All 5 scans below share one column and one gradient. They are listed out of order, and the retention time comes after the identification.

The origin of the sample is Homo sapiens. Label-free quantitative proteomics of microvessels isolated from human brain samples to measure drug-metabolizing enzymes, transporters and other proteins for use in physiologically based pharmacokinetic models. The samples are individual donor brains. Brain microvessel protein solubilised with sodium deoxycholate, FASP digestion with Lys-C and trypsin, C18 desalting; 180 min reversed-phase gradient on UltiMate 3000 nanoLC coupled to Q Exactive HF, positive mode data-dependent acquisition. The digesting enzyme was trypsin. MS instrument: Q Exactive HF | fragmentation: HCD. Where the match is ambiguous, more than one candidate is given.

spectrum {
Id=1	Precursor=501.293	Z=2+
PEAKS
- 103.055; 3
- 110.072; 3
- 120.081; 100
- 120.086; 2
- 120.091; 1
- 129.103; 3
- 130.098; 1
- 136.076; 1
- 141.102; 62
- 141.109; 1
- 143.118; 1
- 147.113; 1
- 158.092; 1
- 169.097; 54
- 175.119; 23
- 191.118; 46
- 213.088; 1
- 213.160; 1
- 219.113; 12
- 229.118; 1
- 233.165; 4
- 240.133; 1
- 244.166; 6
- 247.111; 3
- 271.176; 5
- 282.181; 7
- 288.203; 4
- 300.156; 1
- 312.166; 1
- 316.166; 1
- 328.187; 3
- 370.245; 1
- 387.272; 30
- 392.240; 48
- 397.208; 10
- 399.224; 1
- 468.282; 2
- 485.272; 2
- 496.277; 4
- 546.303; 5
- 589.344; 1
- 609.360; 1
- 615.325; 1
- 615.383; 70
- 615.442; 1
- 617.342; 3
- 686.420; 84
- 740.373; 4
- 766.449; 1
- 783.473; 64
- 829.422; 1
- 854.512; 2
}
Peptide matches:
  FAPALDVIR [0.99]
Annotation: 120.081 Imm-F, 141.102 internal-AP-CO, 158.092 y1-NH3, 169.097 internal-AP, 175.119 y1, 191.118 a2, 213.160 internal-VI, 219.113 b2, 229.118 internal-LD, 240.133 internal-APA, 271.176 y2-NH3, 282.181 internal-PAL, 288.203 y2, 300.156 internal-ALD, 316.166 b3, 328.187 internal-LDV, 370.245 y3-NH3, 387.272 y3, 392.240 y7^2+, 397.208 internal-PALD, 399.224 internal-ALDV, 485.272 y4-NH3, 496.277 internal-PALDV, 609.360 internal-PALDVI, 615.383 y5, 686.420 y6, 766.449 y7-NH3, 783.473 y7, 854.512 y8
Retention time: 84.3 min

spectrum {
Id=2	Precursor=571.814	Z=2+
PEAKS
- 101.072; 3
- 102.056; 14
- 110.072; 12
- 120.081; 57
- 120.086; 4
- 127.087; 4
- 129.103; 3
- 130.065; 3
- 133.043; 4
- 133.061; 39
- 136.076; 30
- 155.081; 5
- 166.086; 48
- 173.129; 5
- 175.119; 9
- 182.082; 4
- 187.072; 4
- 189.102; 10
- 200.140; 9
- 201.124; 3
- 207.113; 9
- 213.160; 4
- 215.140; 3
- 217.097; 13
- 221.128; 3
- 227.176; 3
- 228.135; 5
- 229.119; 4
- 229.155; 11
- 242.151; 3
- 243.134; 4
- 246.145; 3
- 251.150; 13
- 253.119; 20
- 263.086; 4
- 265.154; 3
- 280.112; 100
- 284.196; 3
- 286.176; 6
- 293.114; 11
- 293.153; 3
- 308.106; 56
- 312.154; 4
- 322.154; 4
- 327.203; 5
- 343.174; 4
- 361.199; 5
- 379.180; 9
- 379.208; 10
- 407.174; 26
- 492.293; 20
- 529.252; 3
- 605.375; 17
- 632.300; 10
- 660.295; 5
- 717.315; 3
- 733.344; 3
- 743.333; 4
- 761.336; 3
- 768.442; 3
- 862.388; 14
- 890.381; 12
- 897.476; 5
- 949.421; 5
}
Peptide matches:
  HLQIIYEIN [0.99]
Annotation: 101.072 Imm-Q, 102.056 Imm-E, 110.072 Imm-H, 133.061 y1, 136.076 Imm-Y, 228.135 y2-H2O, 229.119 y2-NH3, 246.145 y2, 251.150 b2, 361.199 b3-H2O, 379.208 b3, 492.293 b4, 605.375 b5, 768.442 b6, 897.476 b7
Retention time: 93.3 min

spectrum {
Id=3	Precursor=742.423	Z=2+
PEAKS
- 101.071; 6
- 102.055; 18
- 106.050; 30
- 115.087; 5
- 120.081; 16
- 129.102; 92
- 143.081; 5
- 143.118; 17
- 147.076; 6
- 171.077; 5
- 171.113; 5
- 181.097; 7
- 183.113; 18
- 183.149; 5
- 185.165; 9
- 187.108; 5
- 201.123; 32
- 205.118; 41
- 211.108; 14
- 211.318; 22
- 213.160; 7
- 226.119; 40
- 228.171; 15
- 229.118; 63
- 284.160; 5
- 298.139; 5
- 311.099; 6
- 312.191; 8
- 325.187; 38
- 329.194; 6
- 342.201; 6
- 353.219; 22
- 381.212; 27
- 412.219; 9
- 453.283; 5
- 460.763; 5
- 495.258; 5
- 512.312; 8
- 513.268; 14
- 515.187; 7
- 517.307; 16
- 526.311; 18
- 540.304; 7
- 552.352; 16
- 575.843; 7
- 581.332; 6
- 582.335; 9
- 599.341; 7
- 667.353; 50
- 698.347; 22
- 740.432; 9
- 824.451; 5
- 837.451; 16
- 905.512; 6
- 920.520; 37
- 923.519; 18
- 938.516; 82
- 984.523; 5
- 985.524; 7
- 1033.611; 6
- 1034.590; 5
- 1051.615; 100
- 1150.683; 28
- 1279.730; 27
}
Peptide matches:
  KVPQVSTPTLVEVS [0.99]
Annotation: 101.071 Imm-Q, 102.055 Imm-E, 106.050 y1, 187.108 y2-H2O, 205.118 y2, 228.171 b2, 312.191 internal-PTL, 325.187 internal-VPQ, 342.201 internal-LVE, 412.219 internal-PQVS, 453.283 b4, 460.763 b9-H2O^2+, 513.268 internal-PQVST, 517.307 b10-H2O^2+, 526.311 b10^2+, 540.304 internal-PTLVE, 552.352 b5, 575.843 b11^2+, 740.432 b7, 920.520 b9-H2O, 1033.611 b10-H2O, 1034.590 b10-NH3, 1051.615 b10, 1150.683 b11, 1279.730 b12
Retention time: 84.0 min

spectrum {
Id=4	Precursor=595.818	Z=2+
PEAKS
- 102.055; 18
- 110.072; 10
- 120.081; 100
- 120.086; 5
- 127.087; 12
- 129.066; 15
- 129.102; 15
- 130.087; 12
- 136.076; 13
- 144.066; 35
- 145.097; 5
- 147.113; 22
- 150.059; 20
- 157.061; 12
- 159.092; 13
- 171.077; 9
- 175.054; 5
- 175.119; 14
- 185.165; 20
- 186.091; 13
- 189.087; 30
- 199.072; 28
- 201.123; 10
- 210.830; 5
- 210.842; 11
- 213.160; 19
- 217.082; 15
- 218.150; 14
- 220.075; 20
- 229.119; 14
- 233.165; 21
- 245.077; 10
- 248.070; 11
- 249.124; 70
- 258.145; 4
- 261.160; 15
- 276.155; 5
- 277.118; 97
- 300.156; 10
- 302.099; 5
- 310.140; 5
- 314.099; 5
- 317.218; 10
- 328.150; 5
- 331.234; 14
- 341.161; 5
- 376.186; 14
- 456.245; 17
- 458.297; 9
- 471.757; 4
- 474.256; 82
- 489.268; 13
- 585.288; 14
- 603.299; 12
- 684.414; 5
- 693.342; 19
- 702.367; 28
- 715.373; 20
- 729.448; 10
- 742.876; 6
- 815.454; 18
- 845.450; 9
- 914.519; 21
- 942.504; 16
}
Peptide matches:
  FEVIVEPTEK [0.99]
Annotation: 102.055 Imm-E, 120.081 Imm-F, 129.102 y1-H2O, 130.087 y1-NH3, 147.113 y1, 185.165 internal-VI-CO, 201.123 internal-EV-CO, 213.160 internal-VI, 229.119 internal-EV, 249.124 a2, 258.145 y2-H2O, 276.155 y2, 277.118 b2, 310.140 internal-EPT-H2O, 328.150 internal-EPT, 376.186 b3, 456.245 y4-H2O, 474.256 y4, 489.268 b4, 585.288 y5-H2O, 603.299 y5, 702.367 y6, 815.454 y7, 914.519 y8
Retention time: 60.6 min

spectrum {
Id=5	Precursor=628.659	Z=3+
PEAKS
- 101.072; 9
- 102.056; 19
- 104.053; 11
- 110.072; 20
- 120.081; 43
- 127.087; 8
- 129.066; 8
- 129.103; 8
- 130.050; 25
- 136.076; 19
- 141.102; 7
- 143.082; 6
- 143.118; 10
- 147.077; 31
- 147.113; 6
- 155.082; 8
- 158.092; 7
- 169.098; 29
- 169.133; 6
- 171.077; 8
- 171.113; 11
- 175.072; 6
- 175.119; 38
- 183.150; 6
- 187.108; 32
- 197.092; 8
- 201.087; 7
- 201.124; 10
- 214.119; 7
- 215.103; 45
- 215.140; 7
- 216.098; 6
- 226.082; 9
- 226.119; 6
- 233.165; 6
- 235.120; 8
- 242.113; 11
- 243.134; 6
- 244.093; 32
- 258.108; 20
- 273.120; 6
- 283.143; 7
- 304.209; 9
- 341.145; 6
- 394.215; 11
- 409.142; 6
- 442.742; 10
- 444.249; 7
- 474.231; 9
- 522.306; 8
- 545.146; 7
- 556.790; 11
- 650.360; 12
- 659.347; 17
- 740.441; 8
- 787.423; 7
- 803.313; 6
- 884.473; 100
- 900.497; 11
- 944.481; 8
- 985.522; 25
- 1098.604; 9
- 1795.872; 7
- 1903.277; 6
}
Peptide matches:
  VDVNTGAELTPHQTFVR [0.99]
Annotation: 101.072 Imm-Q, 102.056 Imm-E, 110.072 Imm-H, 120.081 Imm-F, 129.066 internal-GA, 158.092 y1-NH3, 175.119 y1, 187.108 a2, 197.092 b2-H2O, 201.087 internal-AE, 214.119 internal-VN, 215.103 b2, 215.140 internal-LT, 216.098 internal-NT, 235.120 internal-PH, 243.134 internal-EL, 258.108 internal-GAE, 273.120 internal-NTG, 394.215 y6^2+, 442.742 y7^2+, 522.306 y4, 650.360 y5, 787.423 y6, 884.473 y7, 985.522 y8, 1098.604 y9
Retention time: 66.6 min